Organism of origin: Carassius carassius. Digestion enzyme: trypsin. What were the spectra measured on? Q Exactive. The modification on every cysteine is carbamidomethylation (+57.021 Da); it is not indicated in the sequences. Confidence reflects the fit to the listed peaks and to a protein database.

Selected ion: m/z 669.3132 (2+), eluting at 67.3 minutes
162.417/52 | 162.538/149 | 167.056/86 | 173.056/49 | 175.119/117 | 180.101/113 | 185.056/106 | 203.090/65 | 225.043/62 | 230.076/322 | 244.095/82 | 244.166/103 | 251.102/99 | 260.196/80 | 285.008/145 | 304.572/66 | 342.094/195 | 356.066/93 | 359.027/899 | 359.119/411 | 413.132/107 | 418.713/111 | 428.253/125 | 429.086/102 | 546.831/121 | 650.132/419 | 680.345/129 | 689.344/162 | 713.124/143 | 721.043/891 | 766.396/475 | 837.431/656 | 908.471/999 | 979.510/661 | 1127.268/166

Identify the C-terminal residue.
K = lysine.

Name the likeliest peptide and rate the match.
DNEAAATEEFIK - near certain, 99%

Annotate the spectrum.
- y2 +IK, 260.196
- y6, 766.396
- y7 +A, 837.431
- y8 +A, 908.471
- y9 +A, 979.510
- b2 +DN, 230.076
- b3 +E, 359.119
- b3-NH3, 342.094
- b4-NH3, 413.132

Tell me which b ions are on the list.
b2 and b3.

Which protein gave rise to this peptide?
Fructose-bisphosphate aldolase (LOC113115213, A0A6P6QYE7, Carassius auratus), residues 319 to 330.

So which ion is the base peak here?
It is y8 at m/z 908.471: the last 8 residues (AATEEFIK), charge 1+.